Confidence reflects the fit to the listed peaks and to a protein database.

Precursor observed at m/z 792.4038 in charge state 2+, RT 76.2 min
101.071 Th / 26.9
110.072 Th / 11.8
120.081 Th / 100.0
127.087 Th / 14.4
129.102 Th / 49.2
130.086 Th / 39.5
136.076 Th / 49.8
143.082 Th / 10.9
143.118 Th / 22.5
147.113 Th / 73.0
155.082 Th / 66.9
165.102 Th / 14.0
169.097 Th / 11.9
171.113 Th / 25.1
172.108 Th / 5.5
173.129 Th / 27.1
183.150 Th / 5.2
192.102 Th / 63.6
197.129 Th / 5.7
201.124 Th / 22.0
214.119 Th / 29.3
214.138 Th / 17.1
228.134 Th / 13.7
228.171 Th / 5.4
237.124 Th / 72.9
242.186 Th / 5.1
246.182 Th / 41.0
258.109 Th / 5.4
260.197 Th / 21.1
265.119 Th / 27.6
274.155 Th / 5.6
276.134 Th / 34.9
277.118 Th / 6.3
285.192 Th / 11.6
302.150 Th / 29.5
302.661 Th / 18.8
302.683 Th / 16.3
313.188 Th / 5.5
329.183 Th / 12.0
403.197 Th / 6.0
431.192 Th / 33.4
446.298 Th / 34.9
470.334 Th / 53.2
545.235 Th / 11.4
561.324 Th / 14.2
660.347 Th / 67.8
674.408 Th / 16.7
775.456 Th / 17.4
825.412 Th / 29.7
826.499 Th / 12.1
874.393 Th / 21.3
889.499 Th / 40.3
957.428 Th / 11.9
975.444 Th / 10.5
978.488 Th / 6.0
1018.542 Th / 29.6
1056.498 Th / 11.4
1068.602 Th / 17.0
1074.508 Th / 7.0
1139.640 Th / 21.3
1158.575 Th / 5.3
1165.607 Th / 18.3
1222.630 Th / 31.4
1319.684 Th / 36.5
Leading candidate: YTPGFENTLDTVVK
How sure: 0.99
PTMs: none
Chemical formula: C72H110N16O24
Error: +3.3 ppm
Bond coverage: 11 of 13
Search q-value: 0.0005
Assigned peaks: 120.081: immonium F, 147.113: y1, 237.124: a2, 660.347: y12²⁺, 155.082: int(PG), 136.076: immonium Y, 129.102: y1-H2O, 246.182: y2, 889.499: y8, 130.086: y1-NH3, 1319.684: y12, 446.298: y4, 431.192: int(PGFE), 1222.630: y11, 1018.542: y9, 302.150: int(PGF), 265.119: b2, 173.129: int(TV-CO), 201.124: int(TV), 1165.607: y10, 775.456: y7, 674.408: y6, 127.087: int(PG-CO), 561.324: y5, 329.183: int(NTL), 545.235: int(PGFEN), 277.118: int(FE), 403.197: int(TPGF), 228.171: y2-H2O

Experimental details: Conditions of this sample: organism: mouse gut metagenome; material: faeces. The peptides come from proteins digested with trypsin. The measurements used Q Exactive HF as the mass spectrometer and HCD for fragmentation.